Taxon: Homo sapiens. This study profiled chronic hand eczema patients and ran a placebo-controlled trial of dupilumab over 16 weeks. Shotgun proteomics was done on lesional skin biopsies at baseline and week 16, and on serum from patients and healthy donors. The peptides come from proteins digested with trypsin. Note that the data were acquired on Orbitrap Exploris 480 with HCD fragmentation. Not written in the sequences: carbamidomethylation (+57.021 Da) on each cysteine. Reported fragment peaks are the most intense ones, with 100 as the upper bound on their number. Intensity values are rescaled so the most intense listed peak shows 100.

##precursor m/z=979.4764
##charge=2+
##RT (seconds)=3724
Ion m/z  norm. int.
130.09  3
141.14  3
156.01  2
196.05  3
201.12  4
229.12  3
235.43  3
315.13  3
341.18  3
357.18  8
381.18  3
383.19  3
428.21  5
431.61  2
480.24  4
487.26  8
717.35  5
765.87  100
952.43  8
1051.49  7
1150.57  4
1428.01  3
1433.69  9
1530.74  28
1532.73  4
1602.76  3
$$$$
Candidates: {"DLAGAPPGEVVGCFTPQSR": "probable, 90%"}
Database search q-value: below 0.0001
Annotation:
487.26  y4
952.43  y8
1051.49  y9 +V
1150.57  y10 +V
1433.69  y13 +PGE
717.35  y13++
1530.74  y14 +P
765.87  y14++
229.12  b2 +DL
357.18  b4 +AG
428.21  b5 +A
201.12  a2
383.19  internal PGEV